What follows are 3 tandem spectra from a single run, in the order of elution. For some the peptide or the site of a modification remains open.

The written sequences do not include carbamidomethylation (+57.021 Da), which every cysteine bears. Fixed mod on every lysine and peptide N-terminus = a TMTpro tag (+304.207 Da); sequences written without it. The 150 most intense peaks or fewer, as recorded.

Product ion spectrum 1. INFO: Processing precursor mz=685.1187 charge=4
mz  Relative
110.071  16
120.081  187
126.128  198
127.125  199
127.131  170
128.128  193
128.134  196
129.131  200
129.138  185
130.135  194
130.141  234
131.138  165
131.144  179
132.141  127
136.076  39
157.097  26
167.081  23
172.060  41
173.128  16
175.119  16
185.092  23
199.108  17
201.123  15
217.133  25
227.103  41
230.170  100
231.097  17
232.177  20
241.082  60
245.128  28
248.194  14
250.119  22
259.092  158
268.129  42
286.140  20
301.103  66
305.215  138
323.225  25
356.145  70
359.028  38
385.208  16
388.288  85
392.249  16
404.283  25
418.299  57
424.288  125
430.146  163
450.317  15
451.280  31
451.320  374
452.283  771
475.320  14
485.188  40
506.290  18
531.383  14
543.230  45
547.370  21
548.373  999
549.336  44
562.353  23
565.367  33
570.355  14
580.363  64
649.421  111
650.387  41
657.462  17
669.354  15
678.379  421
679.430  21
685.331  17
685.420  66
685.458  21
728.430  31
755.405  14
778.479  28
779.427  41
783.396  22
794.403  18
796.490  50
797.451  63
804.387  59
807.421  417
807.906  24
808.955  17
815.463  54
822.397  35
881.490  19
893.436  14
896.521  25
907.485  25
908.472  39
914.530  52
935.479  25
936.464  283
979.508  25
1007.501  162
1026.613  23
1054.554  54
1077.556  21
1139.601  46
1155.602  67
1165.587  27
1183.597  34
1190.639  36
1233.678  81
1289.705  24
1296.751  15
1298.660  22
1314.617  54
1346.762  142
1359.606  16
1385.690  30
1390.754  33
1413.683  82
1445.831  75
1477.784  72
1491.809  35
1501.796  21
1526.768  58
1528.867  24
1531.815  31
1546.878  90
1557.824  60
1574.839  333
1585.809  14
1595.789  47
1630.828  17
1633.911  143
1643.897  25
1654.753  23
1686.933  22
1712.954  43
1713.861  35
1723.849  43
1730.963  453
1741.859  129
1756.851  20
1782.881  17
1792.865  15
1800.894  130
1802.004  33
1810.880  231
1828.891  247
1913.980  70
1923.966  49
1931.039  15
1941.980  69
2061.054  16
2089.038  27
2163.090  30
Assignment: unassigned
Measured neutral mass: 2736.446 Da

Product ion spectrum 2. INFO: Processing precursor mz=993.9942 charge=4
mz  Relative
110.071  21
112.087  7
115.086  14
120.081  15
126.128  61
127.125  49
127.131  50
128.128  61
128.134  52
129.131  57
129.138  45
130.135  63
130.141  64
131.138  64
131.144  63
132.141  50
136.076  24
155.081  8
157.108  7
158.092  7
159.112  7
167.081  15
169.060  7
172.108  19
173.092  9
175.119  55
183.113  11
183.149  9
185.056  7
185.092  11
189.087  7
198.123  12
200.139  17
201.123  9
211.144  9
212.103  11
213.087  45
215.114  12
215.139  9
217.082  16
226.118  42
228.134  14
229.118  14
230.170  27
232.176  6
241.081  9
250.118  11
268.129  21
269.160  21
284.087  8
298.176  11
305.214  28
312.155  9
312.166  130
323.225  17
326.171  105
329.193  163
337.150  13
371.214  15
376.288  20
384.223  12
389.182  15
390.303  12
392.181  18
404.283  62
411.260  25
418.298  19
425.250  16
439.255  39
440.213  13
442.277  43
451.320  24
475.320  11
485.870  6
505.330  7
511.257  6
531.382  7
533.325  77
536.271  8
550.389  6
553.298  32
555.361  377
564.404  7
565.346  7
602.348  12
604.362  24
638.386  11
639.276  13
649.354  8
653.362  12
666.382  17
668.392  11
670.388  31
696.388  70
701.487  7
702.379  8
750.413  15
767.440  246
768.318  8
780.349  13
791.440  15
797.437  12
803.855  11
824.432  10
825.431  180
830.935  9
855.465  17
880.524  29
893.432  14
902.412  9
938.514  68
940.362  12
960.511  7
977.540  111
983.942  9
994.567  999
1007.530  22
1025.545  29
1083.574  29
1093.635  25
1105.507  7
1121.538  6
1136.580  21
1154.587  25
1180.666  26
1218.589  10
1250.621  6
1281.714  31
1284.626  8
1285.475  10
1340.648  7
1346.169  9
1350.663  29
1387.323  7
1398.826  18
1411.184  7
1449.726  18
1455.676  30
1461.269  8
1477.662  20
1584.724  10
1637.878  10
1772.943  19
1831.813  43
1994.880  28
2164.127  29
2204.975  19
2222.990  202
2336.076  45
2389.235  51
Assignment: VEYELSEEGDEPQYLDLPSTATSVNIPDLLPGR with a sodium ion in place of a proton (+21.982 Da); the site is not settled (confidence 90%)
From protein: Fibronectin (Fn1, P11276)
Position in protein: 751-783
Organism: Mus musculus
Measured neutral mass: 3971.948 Da
What each peak is: 112.087 (imm(R-NH3)), 126.128 (tag reporter), 127.125 (tag reporter), 127.131 (tag reporter), 128.128 (tag reporter), 128.134 (tag reporter), 129.131 (tag reporter), 129.138 (tag reporter), 130.135 (tag reporter), 130.141 (tag reporter), 131.138 (tag reporter), 131.144 (tag reporter), 132.141 (tag reporter), 136.076 (imm(Y)), 155.081 (internal PG), 157.108 (y1-H2O), 158.092 (y1-NH3), 167.081 (internal PS-H2O), 173.092 (internal TA), 175.119 (y1), 183.113 (internal LS-H2O), 183.149 (internal LP-CO), 185.092 (internal PS), 189.087 (internal ST), 198.123 (internal PQ-CO), 200.139 (internal NI-CO), 201.123 (internal LS), 211.144 (internal LP), 213.087 (internal PD), 215.114 (y2-NH3), 217.082 (internal SE), 226.118 (internal PQ), 228.134 (internal NI), 229.118 (internal DL), 298.176 (internal LPS), 305.214 (cleaved tag), 312.166 (y3-NH3), 326.171 (internal IPD), 329.193 (y3), 376.288 (a1), 384.223 (y7++), 389.182 (internal PQY), 404.283 (b1), 425.250 (y4-NH3), 439.255 (internal IPDL), 440.213 (internal NIPD), 442.277 (y4), 505.330 (a2), 533.325 (b2), 555.361 (y5), 639.276 (internal PQYLD[Cation:Na]), 653.362 (y6-NH3), 668.392 (a3), 670.388 (y6), 696.388 (b3), 750.413 (y7-NH3), 767.440 (y7), 797.437 (a4), 825.431 (b4), 880.524 (y8), 938.514 (b5), 977.540 (y9-NH3), 1007.530 (b6-H2O), 1025.545 (b6), 1093.635 (y10), 1136.580 (b7-H2O), 1154.587 (b7), 1180.666 (y11), 1281.714 (y12), 1340.648 (b9), 1455.676 (b10), 1584.724 (b11), 1637.878 (y16), 2164.127 (y20), 2204.975 (b16-H2O), 2222.990 (b16), 2336.076 (b17), 2389.235 (y22)

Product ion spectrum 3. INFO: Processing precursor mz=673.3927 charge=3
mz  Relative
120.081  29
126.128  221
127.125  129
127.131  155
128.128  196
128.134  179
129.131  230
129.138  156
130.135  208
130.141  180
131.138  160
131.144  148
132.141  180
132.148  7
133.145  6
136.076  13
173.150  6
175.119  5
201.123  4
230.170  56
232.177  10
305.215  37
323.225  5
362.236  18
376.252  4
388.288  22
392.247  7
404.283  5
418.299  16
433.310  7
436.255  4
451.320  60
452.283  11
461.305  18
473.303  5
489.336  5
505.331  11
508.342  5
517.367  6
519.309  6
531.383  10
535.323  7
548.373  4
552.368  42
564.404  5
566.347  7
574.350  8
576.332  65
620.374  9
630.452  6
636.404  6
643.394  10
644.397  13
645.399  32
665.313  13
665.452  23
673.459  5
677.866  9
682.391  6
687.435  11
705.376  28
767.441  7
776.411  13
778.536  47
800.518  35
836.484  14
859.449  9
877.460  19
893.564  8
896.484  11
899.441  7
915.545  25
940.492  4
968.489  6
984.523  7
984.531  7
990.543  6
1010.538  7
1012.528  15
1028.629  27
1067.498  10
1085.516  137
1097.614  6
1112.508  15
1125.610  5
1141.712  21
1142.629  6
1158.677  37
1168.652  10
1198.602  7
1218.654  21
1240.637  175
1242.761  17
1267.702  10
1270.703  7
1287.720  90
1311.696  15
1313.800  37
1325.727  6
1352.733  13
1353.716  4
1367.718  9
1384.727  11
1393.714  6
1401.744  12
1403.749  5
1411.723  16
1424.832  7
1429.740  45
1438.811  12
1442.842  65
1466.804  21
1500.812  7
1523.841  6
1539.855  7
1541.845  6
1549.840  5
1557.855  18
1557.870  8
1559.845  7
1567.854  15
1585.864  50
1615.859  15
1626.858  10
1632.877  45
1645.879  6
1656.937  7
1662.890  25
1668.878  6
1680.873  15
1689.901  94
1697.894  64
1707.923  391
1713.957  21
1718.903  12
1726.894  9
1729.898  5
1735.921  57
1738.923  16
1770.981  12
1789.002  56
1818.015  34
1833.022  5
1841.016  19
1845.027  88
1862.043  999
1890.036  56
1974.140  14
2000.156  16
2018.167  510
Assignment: GVDEATIIDILTK with a sodium ion in place of a proton (+21.982 Da) (unlocalised) (confidence 90%)
From protein: Annexin A1 (Anxa1, P10107)
Position in protein: 59-71
Organism: Mus musculus
Measured neutral mass: 2017.156 Da
What each peak is: 126.128 (tag reporter), 127.125 (tag reporter), 127.131 (tag reporter), 128.128 (tag reporter), 128.134 (tag reporter), 129.131 (tag reporter), 129.138 (tag reporter), 130.135 (tag reporter), 130.141 (tag reporter), 131.138 (tag reporter), 131.144 (tag reporter), 132.141 (tag reporter), 132.148 (tag reporter), 133.145 (tag reporter), 305.215 (cleaved tag), 362.236 (b1), 433.310 (a2), 451.320 (y1), 461.305 (b2), 552.368 (y2), 576.332 (b3), 665.452 (y3), 705.376 (b4), 776.411 (b5), 778.536 (y4), 859.449 (b6-H2O), 877.460 (b6), 915.545 (y5), 990.543 (b7), 1028.629 (y6), 1141.712 (y7), 1240.637 (b9), 1242.761 (y8), 1313.800 (y9), 1325.727 (a10), 1353.716 (b10), 1424.832 (y10-H2O), 1438.811 (a11), 1442.842 (y10), 1466.804 (b11), 1539.855 (y11-H2O), 1549.840 (b12-H2O), 1557.855 (y11), 1567.854 (b12), 1656.937 (y12), 2018.167 (precursor)

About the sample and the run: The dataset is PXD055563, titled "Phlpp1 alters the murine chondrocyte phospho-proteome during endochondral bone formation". Organism: Mus musculus. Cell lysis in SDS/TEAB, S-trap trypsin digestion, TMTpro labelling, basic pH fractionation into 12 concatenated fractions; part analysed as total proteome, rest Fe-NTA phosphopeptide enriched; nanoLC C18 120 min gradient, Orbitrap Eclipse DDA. The sample: material: chondrocytes; extract: total protein (unenriched); fraction: 07. Proteolytic enzyme: trypsin.